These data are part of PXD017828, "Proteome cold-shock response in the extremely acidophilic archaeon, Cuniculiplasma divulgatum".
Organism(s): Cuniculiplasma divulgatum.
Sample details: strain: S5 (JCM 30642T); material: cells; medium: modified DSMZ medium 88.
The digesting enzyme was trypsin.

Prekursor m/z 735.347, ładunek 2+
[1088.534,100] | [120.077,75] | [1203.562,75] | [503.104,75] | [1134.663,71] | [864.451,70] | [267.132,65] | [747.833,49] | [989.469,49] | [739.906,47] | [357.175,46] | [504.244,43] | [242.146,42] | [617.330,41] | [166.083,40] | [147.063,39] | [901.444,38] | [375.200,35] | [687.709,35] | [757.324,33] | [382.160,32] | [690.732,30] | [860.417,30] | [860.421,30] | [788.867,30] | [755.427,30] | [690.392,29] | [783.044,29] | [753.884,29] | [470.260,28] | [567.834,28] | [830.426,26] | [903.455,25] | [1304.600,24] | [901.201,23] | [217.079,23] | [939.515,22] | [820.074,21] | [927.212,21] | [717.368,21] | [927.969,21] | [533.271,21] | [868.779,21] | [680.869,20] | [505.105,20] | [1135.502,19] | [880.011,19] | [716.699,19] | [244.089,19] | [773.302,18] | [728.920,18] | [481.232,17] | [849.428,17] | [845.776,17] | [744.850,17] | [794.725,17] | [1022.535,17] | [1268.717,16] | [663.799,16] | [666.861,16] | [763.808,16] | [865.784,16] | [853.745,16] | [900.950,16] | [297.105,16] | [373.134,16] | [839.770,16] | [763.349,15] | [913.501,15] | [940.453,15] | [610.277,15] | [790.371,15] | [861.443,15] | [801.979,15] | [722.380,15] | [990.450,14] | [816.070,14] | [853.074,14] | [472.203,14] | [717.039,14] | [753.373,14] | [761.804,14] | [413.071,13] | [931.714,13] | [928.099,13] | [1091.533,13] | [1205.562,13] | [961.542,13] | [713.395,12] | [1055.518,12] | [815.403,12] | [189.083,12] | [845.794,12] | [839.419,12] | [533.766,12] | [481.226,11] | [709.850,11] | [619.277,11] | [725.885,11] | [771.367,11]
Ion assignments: y1 at 166.083, y2 at 267.132, y3 at 382.160, y4 at 481.232, y5 at 610.277, b2 at 242.146, b3 at 357.175, b4 at 504.244, b5 at 617.330, b7 at 860.417, b8 at 989.469, b9 at 1088.534, b10 at 1203.562, b11 at 1304.600, internal DQE at 373.134, internal DQEV at 472.203
Call: IQDFLDQEVDTF - 99%
Elemental formula: C66H96N14O24; Monoisotopic mass: 1468.6722 Da; Explained intensity: 26%; Backbone bonds with an ion: 9 of 11; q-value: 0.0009; Protein match: Thermosome subunit alpha (CPM_1359, A0A1N5VEY8); Observed mass: 1468.679 Da; Peptide ends: one end was not made by the enzyme; Residues the ladder does not order: I1-Q2, D6-Q7